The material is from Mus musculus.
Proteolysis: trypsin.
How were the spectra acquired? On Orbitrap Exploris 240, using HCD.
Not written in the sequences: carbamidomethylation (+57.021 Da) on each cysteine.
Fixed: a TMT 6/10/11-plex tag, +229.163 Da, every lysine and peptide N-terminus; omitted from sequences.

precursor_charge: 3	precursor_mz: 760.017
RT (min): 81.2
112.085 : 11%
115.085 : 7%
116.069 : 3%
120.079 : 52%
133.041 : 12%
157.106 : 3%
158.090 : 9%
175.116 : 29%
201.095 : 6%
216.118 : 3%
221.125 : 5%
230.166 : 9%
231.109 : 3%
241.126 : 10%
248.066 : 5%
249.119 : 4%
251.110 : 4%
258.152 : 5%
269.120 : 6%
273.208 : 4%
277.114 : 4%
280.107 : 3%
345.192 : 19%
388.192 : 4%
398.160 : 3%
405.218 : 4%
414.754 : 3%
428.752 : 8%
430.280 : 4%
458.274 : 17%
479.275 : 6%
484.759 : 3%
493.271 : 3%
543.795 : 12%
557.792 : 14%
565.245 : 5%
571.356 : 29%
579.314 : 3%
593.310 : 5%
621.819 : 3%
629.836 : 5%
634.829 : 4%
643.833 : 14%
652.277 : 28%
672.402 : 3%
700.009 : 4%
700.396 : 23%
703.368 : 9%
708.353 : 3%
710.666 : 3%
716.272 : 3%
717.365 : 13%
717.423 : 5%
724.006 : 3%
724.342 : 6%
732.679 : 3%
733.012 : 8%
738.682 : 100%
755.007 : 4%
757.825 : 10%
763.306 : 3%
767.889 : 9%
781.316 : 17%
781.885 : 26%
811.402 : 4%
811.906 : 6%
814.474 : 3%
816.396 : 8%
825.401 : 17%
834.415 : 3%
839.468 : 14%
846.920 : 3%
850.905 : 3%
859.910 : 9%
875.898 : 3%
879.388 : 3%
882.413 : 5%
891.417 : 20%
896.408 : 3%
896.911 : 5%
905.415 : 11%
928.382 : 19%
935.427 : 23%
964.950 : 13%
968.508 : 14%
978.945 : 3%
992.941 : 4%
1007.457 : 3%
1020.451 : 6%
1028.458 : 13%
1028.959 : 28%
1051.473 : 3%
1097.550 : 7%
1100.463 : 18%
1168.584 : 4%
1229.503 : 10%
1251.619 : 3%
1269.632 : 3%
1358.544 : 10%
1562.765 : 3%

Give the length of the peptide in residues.
16 amino acid residues.

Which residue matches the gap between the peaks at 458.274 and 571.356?
Gap of 113.082 observed, consistent with residue mass 113.084 for leucine or isoleucine (L/I).

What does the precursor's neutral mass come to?
That works out to 2277.029 Da: (m/z − 1.00728) × 3.

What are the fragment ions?
738.682  parent-CH4SO+++
120.079  immonium F
175.116  y1+
571.356  b3+
652.277  y5-CH4SO+
781.885  b11++
700.396  b4+
345.192  b1+
928.382  y7-CH4SO+
1100.463  y9-CH4SO+
825.401  b12++
458.274  b2+
781.316  y12-NH3++
839.468  b5-NH3+
557.792  b7++
643.833  b9++
968.508  b6-NH3+
717.365  b10++
133.041  immonium C(cam)
905.415  b13++
112.085  immonium R-NH3
1229.503  y10-CH4SO+
1358.544  y11-CH4SO+
230.166  whole tag
158.090  y1-NH3+
816.396  b12-H2O++
428.752  b5++
1097.550  b7-NH3+
221.125  internal TF-CO
896.911  b13-NH3++
565.245  y4-CH4SO+
593.310  b8++
258.152  y2-CH4SO+
248.066  internal SC
249.119  internal TF
634.829  b9-H2O++
405.218  y3-CH4SO+
1168.584  b8-NH3+
430.280  a2+
277.114  internal FE
896.408  b13-H2O++
716.272  y5+
484.759  b6-NH3++
1269.632  b9-NH3+
157.106  y1-H2O+
493.271  b6++
978.945  b14++
672.402  a4+
1562.765  b11+
231.109  internal TF-H2O

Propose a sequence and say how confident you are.
1) DLLEREEATFESCFM[+15.9949]R (secure, 99%)